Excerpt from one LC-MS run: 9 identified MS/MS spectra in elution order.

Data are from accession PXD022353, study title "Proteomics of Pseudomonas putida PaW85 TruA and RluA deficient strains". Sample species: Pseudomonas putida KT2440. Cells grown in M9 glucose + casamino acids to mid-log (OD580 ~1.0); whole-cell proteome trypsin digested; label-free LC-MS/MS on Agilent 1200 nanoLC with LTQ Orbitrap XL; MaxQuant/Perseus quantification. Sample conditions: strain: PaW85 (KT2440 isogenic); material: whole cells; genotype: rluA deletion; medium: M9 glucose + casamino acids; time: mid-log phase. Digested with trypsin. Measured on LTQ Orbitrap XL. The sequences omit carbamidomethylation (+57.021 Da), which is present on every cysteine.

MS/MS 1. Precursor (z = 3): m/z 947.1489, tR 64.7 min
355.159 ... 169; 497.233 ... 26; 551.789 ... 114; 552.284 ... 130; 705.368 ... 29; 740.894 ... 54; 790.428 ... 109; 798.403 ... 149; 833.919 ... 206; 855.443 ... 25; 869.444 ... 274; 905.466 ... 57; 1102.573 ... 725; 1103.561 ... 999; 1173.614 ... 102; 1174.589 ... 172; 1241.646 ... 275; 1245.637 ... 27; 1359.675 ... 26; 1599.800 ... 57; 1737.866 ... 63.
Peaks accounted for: y11 1102.573, b12 1241.646, b18^2 869.444, b17^2 833.919, int EQP 355.159, b16^2 798.403, y11^2 551.789, y8 790.428, y12 1173.614, b18 1737.866, b15^2 740.894, b14^2 705.368, y14 1359.675, int PAADAA 497.233
Possible peptides: {"AVKAEQSAKAEQPAADAAPTNGALATTEK": "very likely, 90%"}
Calculated monoisotopic mass: 2838.4359 Da
Share of listed intensity explained: 61%
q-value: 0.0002
Taxon: Pseudomonas putida
Neutral mass: 2838.425 Da
Residues whose order the peaks leave open: A1-Q12, P13-A14, P19-N21, G22-K29

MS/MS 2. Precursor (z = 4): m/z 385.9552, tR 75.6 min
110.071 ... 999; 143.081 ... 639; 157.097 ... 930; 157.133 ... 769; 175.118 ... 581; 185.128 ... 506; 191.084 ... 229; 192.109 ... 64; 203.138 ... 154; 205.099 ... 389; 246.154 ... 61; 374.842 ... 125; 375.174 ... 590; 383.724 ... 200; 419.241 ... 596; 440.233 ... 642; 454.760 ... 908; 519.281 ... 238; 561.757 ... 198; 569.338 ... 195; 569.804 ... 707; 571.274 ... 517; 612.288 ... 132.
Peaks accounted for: H immonium 110.071, y8^2 454.760, a2 157.133, y10^2 569.804, int AA 143.081, y7^2 419.241, y1 175.118, b2 185.128, y9^2 519.281, y6^2 383.724
Possible peptides: {"AISMTEAAANHIRR": "near certain, 99%"}
Calculated monoisotopic mass: 1539.7940 Da
Share of listed intensity explained: 59%
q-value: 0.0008
Taxon: Pseudomonas putida
Neutral mass: 1539.792 Da
Residues whose order the peaks leave open: A1-I2, S3-M4, A9-R13

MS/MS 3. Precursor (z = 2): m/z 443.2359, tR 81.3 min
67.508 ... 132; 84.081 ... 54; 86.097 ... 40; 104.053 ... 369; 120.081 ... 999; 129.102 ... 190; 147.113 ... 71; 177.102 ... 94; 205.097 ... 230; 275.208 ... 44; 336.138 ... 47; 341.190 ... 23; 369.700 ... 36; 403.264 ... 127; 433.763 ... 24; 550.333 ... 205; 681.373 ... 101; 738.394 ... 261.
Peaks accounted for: F immonium 120.081, M immonium 104.053, y7 738.394, b2 205.097, y5 550.333, y1-18 129.102, y4 403.264, y6 681.373, a2 177.102, y1 147.113, K-17 immonium 84.081, b3 336.138, y2 275.208, y7^2 369.700, y6^2 341.190
Possible peptides: {"FGMFGAKK": "near certain, 99%"}
Calculated monoisotopic mass: 884.4578 Da
Share of listed intensity explained: 94%
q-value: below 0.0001
Taxon: Pseudomonas putida
Neutral mass: 884.457 Da
Residues whose order the peaks leave open: G5-A6

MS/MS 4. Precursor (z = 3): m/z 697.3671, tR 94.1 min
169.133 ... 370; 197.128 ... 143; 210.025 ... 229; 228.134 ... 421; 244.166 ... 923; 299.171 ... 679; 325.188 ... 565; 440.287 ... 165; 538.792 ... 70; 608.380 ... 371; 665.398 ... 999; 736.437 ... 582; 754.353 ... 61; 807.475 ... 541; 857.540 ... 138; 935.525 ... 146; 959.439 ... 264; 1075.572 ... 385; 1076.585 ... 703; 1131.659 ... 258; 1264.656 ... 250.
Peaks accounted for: y7 665.398, y2 244.166, b3 299.171, y8 736.437, int PVQ 325.188, y9 807.475, b2 228.134, y6 608.380, int PV-28 169.133, b11 959.439, y12 1131.659, y4 440.287, y10 935.525, int PV 197.128
Possible peptides: {"LNAVSSGGDSAPVQAAGPAPVPK": "very likely, 90%"}
Calculated monoisotopic mass: 2089.0804 Da
Share of listed intensity explained: 78%
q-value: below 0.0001
Taxon: Pseudomonas putida
Neutral mass: 2089.079 Da
Residues whose order the peaks leave open: L1-N2, V4-A11, P12-V13, P18-A19, P20-V21, P22-K23

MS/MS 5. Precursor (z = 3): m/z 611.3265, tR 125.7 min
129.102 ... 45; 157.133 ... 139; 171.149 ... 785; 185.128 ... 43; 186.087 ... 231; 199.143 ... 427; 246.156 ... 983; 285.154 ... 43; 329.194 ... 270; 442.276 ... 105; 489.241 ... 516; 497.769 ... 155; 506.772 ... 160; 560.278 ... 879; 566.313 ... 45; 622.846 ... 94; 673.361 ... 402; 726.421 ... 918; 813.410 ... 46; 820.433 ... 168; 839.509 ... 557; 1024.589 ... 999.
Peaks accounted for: y2 246.156, y6 560.278, y5 489.241, y7 673.361, y8 820.433, b9^2 506.772, b9-18^2 497.769, a2 157.133, b7 813.410, b2 185.128
Possible peptides: {"LADERLDKAFLAGADAR": "very likely, 90%"}
Calculated monoisotopic mass: 1830.9588 Da
Share of listed intensity explained: 44%
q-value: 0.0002
Taxon: Pseudomonas putida
Neutral mass: 1830.958 Da
Residues whose order the peaks leave open: L1-A2, D3-D7, K8-A9, G13-D15, A16-R17
Probably co-isolated: VVGQLGQVLGPR/2 at m/z 611.87, with b2 199.143, y3 329.194, y4 442.276, y7 726.421, y8 839.509, y10 1024.589

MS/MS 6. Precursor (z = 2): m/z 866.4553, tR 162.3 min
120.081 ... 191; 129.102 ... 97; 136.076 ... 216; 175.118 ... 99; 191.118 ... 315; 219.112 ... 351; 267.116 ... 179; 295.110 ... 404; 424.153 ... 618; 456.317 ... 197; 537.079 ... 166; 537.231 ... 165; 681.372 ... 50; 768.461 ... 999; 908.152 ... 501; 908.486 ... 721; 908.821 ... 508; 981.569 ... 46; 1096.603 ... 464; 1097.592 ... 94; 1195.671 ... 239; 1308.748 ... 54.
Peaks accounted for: y7 768.461, b3 424.153, y10 1096.603, b2 295.110, y11 1195.671, y4 456.317, F immonium 120.081, a2 267.116, b4 537.231, y1-18 129.102, y12 1308.748, y9 981.569
Possible peptides: {"M[Oxidation]FELVDNVPQSPVIK": "near certain, 99%"}
Calculated monoisotopic mass: 1730.8913 Da
Share of listed intensity explained: 55%
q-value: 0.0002
Taxon: Pseudomonas putida
Neutral mass: 1730.896 Da
Residues whose order the peaks leave open: M1-F2, N7-V8, P9-S11, P12-K15

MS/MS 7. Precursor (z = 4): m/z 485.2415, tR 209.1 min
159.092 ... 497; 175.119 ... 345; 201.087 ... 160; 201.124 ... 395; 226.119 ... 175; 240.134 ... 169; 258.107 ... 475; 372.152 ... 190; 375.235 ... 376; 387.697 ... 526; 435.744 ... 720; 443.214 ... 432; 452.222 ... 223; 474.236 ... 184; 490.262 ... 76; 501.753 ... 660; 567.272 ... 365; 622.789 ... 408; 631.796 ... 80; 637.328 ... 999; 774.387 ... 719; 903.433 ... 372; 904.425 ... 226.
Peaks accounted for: y5 637.328, y6 774.387, y8^2 501.753, y6^2 387.697, y7-18^2 443.214, y10-18^2 622.789, int SL 201.124, y3 375.235, y7 903.433, y9^2 567.272, y1 175.119, y7^2 452.222, b4-18 474.236, b2-18 240.134, int AE 201.087, y10^2 631.796, y4 490.262
Possible peptides: {"EKFSLAEMVEHFDLSR": "near certain, 99%"}
Calculated monoisotopic mass: 1936.9353 Da
Share of listed intensity explained: 74%
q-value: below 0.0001
Taxon: Pseudomonas putida
Neutral mass: 1936.937 Da
Residues whose order the peaks leave open: E1-A6, L14-S15

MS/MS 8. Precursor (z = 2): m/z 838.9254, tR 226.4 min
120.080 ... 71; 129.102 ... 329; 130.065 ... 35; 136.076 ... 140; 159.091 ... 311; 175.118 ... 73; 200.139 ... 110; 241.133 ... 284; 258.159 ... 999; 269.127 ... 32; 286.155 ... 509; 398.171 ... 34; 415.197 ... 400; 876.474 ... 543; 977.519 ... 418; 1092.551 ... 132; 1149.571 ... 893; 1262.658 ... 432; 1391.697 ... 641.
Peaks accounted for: a2 258.159, y10 1149.571, y12 1391.697, y7 876.474, b2 286.155, y11 1262.658, y8 977.519, b3 415.197, W immonium 159.091, y9 1092.551, y1 175.118, F immonium 120.080
Possible peptides: {"WVELGDTPFCLALR": "near certain, 99%"}
Calculated monoisotopic mass: 1675.8392 Da
Share of listed intensity explained: 85%
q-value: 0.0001
Taxon: Pseudomonas putida
Neutral mass: 1675.836 Da
Residues whose order the peaks leave open: W1-V2, P8-L13

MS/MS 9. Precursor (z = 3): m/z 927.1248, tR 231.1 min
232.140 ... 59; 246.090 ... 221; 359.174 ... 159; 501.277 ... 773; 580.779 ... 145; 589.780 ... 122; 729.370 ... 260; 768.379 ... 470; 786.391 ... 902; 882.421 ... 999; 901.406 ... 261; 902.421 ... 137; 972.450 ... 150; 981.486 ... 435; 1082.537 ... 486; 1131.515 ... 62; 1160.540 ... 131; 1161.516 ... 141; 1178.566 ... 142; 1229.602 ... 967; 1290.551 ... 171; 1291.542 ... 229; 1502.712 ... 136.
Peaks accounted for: y8 882.421, y11 1229.602, b4-18 501.277, y10 1082.537, y7 768.379, y9 981.486, b10-18^2 580.779, b10 1178.566, b10-17 1161.516, b10-18 1160.540, b10^2 589.780, y2 232.140
Possible peptides: {"EYLLKDEADTVSSVFTVNGFNFAGR": "very likely, 90%"}
Calculated monoisotopic mass: 2778.3501 Da
Share of listed intensity explained: 64%
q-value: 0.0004
Taxon: Pseudomonas putida
Neutral mass: 2778.353 Da
Residues whose order the peaks leave open: E1-T10, V11-V14, G19-A23, G24-R25